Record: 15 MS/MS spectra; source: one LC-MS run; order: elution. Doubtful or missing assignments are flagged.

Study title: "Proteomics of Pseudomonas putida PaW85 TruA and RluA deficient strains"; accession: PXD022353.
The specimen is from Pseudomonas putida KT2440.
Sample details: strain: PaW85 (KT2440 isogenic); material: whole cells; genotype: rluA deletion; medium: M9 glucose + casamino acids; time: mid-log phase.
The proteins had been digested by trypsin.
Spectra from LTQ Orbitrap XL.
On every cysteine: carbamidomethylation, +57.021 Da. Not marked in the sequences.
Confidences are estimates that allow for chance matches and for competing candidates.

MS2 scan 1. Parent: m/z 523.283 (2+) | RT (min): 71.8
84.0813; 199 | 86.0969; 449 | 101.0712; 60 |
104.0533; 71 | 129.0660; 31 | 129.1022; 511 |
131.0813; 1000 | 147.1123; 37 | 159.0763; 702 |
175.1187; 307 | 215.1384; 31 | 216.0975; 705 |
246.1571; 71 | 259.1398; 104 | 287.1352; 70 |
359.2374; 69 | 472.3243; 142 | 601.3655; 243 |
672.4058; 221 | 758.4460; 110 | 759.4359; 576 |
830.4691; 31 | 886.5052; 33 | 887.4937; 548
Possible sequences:
* SAGASAQ(deam)LIAR 0.99
Modified residues: deamidation on Q7; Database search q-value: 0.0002; From protein: Large ribosomal subunit protein uL2 (rplB, Q88QN2); Organism: Pseudomonas putida
Peak annotations: 175.1187 y1, 246.1571 y2, 359.2374 y3, 472.3243 y4, 601.3655 y5, 672.4058 y6, 759.4359 y7, 830.4691 y8, 887.4937 y9, 159.0763 b2, 216.0975 b3, 287.1352 b4, 131.0813 a2, 259.1398 a4, 101.0712 int AG-CO, 129.0660 int AG, 86.0969 imm. L/I

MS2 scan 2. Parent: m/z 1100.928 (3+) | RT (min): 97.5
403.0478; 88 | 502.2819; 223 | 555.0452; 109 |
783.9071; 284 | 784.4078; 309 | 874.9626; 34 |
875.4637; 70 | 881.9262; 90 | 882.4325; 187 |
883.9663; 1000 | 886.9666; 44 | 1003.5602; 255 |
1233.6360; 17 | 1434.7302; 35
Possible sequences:
* TELSQALYPAPPNLAKIGLSDDPAAAFWTIK selected as M+2 0.40
* ILGYEALSRGPSNSPLHSPINLFAVARHAGR 0.15
* anything else 0.45
Peak annotations (first sequence): 1434.7302 y13

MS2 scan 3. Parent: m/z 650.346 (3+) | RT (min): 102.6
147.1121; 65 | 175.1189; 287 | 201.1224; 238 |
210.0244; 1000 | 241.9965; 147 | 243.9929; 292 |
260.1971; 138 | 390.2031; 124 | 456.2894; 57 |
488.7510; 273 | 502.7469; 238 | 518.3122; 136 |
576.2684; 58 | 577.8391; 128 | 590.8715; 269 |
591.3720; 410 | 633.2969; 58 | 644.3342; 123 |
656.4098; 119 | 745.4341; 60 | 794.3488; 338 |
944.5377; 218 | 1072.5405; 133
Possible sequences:
* AGDEQRHPLAQQVVMLR selected as M+1 0.90
Modified residues: none; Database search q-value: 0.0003; From protein: RecBCD enzyme subunit RecD (recD, Q88DZ6); Organism: Pseudomonas putida
Peak annotations: 175.1189 y1, 518.3122 y4, 745.4341 y6, 944.5377 y8, 577.8391 y10^2, 794.3488 b7, 502.7469 b9^2, 644.3342 precursor-NH3^3

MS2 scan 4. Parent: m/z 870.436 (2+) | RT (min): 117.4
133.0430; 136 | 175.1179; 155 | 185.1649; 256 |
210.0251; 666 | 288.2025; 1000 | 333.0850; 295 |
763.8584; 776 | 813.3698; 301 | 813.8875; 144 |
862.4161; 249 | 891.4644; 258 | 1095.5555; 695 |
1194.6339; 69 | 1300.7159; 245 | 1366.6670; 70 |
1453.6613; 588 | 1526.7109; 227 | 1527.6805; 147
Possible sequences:
* LVCGDVGFGKTEVAMR selected as M+1 0.90
Modified residues: only the fixed ones; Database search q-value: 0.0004; From protein: Transcription-repair-coupling factor (mfd, Q88KZ1); Organism: Pseudomonas putida
Peak annotations: 175.1179 y1, 891.4644 y8, 1095.5555 y10, 1194.6339 y11, 1366.6670 y13, 1526.7109 y14, 763.8584 y14^2, 185.1649 a2, 333.0850 int CGD, 133.0430 imm. C(cam)

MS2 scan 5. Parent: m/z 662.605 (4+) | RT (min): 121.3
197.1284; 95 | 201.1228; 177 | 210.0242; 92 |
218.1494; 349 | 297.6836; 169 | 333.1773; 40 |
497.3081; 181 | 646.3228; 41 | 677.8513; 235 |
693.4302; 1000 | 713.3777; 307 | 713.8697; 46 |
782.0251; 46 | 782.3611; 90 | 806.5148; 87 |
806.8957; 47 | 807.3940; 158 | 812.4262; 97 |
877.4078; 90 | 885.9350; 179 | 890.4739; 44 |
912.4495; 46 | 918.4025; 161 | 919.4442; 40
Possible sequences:
* SAKPIPVIAGTGANSTAEAVHLTQN(deam)AK 0.85
* anything else 0.15
Modified residues: deamidation on N25; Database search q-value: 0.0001; From protein: 4-hydroxy-tetrahydrodipicolinate synthase (dapA, Q88NH2); Organism: Pseudomonas putida
Peak annotations: 218.1494 y2, 333.1773 y3, 812.4262 y7, 806.8957 y16^2, 885.9350 y18^2, 497.3081 b5, 297.6836 b6^2, 693.4302 b7, 806.5148 b8, 201.1228 y2-NH3, 912.4495 y19-H2O^2, 197.1284 int PV

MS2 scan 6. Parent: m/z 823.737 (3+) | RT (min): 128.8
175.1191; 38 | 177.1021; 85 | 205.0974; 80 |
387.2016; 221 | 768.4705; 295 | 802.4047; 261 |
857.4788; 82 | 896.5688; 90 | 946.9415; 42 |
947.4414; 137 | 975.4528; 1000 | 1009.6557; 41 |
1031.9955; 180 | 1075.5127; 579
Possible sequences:
* GFISIGCEPCTRPVLPNQHER selected as M+2 0.90
Modified residues: only the fixed ones; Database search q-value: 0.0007; From protein: Adenosine 5'-phosphosulfate reductase (cysH, Q88KG2); Organism: Pseudomonas putida
Peak annotations: 175.1191 y1, 802.4047 y13^2, 946.9415 y15^2, 975.4528 y16^2, 1031.9955 y17^2, 1075.5127 y18^2, 205.0974 b2, 387.2016 b4-H2O, 177.1021 a2, 947.4414 y15^2 iso1

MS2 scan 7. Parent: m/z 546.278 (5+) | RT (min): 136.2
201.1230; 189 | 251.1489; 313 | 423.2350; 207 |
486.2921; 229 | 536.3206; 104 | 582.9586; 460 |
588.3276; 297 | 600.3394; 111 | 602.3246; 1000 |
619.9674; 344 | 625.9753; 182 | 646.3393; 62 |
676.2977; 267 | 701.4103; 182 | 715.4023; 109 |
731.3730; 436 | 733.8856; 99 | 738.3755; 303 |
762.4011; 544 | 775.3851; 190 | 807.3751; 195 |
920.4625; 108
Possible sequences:
* LHTAISDLEVENHDEKGHLWNLR selected as M+1 0.80
* LHTAISDLEVEN(deam)HDEKGHLWNLR 0.10
From protein: Valine--tRNA ligase (valS, Q88P76); Organism: Pseudomonas putida
Peak annotations (first sequence): 588.3276 y4, 701.4103 y5, 582.9586 y14^3, 625.9753 y15^3, 251.1489 b2, 423.2350 b4, 536.3206 b5, 738.3755 b7

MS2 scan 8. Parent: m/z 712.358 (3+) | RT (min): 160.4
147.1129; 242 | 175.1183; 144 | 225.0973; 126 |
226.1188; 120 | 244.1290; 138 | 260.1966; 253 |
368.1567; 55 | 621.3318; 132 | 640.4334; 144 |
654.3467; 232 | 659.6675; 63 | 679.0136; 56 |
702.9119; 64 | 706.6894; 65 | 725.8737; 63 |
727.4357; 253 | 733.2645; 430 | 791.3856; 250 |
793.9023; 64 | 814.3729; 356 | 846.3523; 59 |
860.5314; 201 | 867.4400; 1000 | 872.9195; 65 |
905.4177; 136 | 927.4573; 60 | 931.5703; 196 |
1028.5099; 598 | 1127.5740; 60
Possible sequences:
* TGN(deam)KFERPVTVGYMYMLK 0.85
* anything else 0.15
Modified residues: deamidation on N3; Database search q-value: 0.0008; From protein: DNA-directed RNA polymerase subunit beta (rpoB, Q88QP2); Organism: Pseudomonas putida
Peak annotations: 147.1129 y1, 260.1966 y2, 905.4177 y7, 793.9023 y13^2, 867.4400 y14^2, 659.6675 y16^3, 725.8737 b13^2, 791.3856 b14^2, 872.9195 b15^2, 706.6894 precursor-NH3^3

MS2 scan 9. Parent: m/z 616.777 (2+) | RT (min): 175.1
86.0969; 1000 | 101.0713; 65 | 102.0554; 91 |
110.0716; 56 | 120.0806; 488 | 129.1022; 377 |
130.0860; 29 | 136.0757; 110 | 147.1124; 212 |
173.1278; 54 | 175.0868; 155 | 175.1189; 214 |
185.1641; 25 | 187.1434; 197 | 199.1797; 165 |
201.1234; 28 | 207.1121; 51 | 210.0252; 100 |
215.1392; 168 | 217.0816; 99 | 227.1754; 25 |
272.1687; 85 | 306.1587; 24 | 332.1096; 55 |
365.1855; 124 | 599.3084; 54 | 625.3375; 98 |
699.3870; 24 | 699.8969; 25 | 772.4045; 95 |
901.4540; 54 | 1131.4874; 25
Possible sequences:
* TN(deam)DEFFLSMK 0.99
Modified residues: deamidation on N2; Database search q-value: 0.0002; From protein: Transcription termination factor Rho (rho, Q88CG7); Organism: Pseudomonas putida
Peak annotations: 147.1124 y1, 365.1855 y3, 625.3375 y5, 772.4045 y6, 901.4540 y7, 217.0816 b2, 332.1096 b3, 129.1022 y1-H2O, 130.0860 y1-NH3, 173.1278 int LS-CO, 201.1234 int LS, 86.0969 imm. L/I, 102.0554 imm. E, 120.0806 imm. F

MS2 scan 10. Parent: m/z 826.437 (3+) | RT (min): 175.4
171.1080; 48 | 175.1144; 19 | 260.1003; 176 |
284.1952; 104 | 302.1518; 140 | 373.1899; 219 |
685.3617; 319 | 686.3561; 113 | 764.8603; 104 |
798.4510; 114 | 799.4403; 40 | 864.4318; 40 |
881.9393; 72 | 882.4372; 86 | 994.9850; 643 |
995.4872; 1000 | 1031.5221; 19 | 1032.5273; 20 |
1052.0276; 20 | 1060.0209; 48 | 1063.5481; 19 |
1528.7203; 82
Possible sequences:
* AVLMGTDSFGKGSVQTVLPLANDR selected as M+1 0.60
* anything else 0.40
Peak annotations: 685.3617 y6, 798.4510 y7, 1031.5221 y20^2, 284.1952 b3

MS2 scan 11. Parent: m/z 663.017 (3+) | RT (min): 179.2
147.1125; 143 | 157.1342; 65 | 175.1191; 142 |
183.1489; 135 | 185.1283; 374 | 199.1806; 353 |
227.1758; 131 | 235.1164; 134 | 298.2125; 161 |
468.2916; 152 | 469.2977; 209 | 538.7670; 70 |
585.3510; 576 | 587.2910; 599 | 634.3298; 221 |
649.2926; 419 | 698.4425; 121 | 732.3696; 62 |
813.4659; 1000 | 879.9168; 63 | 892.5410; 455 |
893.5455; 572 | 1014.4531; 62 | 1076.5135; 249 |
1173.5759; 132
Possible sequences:
* RAIMLIDPPFEQADELK selected as M+1 0.90
Modified residues: none; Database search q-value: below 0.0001; From protein: Ribosomal RNA large subunit methyltransferase J (rlmJ, Q88D82); Organism: Pseudomonas putida
Peak annotations: 147.1125 y1, 1076.5135 y9, 538.7670 y9^2, 1173.5759 y10, 587.2910 y10^2, 585.3510 b5, 698.4425 b6, 813.4659 b7, 157.1342 int AI-CO, 185.1283 int AI, 199.1806 int LI-CO, 227.1758 int LI

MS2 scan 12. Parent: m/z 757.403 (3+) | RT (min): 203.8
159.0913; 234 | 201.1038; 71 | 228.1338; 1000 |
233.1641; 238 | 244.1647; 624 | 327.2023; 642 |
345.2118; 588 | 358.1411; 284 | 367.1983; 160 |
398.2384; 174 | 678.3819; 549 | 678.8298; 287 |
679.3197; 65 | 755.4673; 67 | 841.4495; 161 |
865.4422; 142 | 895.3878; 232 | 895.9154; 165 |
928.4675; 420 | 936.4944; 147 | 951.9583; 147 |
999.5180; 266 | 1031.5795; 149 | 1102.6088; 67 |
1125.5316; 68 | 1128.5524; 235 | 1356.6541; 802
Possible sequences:
* LNVAPSISLPM(ox)EASYGYITPK selected as M+3 0.65
* LNVAP(ox)SISLPMEASYGYITPK selected as M+3 0.25
From protein: LPS-assembly protein LptD (lptD, A0A140FVZ0); Organism: Pseudomonas putida
Peak annotations (first sequence): 244.1647 y2, 345.2118 y3, 678.3819 y6, 841.4495 y7, 928.4675 y8, 999.5180 y9, 1128.5524 y10, 228.1338 b2, 327.2023 b3, 398.2384 b4

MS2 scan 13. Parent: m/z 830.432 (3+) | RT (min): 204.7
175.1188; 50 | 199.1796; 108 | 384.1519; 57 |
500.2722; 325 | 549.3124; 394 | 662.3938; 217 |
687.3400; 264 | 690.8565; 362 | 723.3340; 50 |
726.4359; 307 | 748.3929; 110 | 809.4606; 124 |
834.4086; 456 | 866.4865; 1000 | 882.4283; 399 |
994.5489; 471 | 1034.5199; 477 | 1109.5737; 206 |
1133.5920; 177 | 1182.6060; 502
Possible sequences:
* LIKEELPN(deam)GNPTGMQGFIFNIR 0.65
* LIKEELPNGN(deam)PTGMQGFIFNIR 0.15
* LIKEELPNGN(deam)PTGMQGFIFNLR 0.05
From protein: Microcin C transporter-periplasmic binding protein (yejA, Q88FF0); Organism: Pseudomonas putida
Peak annotations (first sequence): 175.1188 y1, 549.3124 y4, 662.3938 y5, 809.4606 y6, 866.4865 y7, 994.5489 y8, 1182.6060 y10, 690.8565 y12^2, 882.4283 y16^2, 726.4359 b6, 1109.5737 b10, 199.1796 a2, 384.1519 int PN(deam)GN, 500.2722 int IKEE

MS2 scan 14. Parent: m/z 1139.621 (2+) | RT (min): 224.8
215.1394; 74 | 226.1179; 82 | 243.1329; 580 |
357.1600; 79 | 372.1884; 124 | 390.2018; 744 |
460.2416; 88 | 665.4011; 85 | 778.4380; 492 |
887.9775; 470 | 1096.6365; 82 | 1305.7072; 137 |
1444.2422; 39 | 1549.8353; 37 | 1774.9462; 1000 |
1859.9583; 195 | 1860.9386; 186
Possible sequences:
* ELFIPQMINLQAVDGVSFKK selected as M+1 0.90
Modified residues: none; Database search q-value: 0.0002; From protein: Uncharacterized protein (PP_1423, Q88MZ5); Organism: Pseudomonas putida
Peak annotations: 665.4011 y6, 1305.7072 y12, 1549.8353 y14, 1774.9462 y16, 887.9775 y16^2, 243.1329 b2, 390.2018 b3, 372.1884 b3-H2O, 215.1394 a2, 226.1179 int PQ, 357.1600 int PQM

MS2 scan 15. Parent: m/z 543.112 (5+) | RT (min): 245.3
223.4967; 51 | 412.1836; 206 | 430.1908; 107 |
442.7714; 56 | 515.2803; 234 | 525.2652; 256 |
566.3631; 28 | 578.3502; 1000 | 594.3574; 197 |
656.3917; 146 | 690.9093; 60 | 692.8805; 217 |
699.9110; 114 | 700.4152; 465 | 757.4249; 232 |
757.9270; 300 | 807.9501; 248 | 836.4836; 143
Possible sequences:
* VPNAVLLEIFTDSGVGTLITNRKPR selected as M+1 0.90
Modified residues: none; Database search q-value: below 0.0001; From protein: Acetylglutamate kinase (argB, P59300); Organism: Pseudomonas putida
Peak annotations: 442.7714 y7^2, 578.3502 y10^2, 656.3917 y12^2, 699.9110 y13^2, 757.4249 y14^2, 807.9501 y15^2, 594.3574 b6, 836.4836 b8, 690.9093 y13-H2O^2, 566.3631 a6, 700.4152 y13^2 iso1, 757.9270 y14^2 iso1